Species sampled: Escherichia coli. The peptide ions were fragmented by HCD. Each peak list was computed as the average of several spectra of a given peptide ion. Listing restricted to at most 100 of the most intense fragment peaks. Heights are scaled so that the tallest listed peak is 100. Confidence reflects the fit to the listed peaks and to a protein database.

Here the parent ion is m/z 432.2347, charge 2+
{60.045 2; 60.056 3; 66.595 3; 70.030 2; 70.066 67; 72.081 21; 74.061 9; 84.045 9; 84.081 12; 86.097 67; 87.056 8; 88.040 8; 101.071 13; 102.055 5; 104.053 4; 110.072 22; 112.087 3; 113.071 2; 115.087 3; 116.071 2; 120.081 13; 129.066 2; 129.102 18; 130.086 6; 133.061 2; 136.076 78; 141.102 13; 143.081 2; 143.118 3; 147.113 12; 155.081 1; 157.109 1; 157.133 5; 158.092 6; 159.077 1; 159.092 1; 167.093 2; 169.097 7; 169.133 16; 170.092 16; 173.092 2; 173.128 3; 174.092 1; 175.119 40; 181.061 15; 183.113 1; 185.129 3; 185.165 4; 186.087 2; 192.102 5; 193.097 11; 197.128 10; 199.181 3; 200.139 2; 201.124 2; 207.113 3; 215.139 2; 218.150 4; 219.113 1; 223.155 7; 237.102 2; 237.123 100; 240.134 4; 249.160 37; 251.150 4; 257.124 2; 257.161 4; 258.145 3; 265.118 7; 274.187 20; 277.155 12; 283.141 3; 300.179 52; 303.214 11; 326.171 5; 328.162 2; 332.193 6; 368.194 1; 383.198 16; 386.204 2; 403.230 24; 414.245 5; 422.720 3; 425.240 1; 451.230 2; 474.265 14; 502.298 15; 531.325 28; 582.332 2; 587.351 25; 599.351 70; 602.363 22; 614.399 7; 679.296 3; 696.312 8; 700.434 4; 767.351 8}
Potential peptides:
#1 TYPVEVR | 99%
Monoisotopic mass: 862.4549 Da
Source protein: ATP-dependent RNA helicase HrpA (hrpA, P43329)
Protein positions: 253-259
Residues whose order the peaks leave open: T1-Y2
Peak annotations: 237.123 a2, 136.076 imm. Y, 599.351 y5, 70.066 imm. P, 300.179 y5(2+), 175.119 y1, 403.230 y3, 72.081 imm. V, 274.187 y2, 169.133 int(PV-CO), 502.298 y4, 197.128 int(PV), 84.045 imm. E-H2O, 74.061 a1, 265.118 b2, 158.092 y1-NH3, 102.055 imm. E, 326.171 int(PVE), 257.161 y2-NH3, 112.087 imm. R-NH3, 386.204 y3-NH3, 425.240 int(PVEV), 157.109 y1-H2O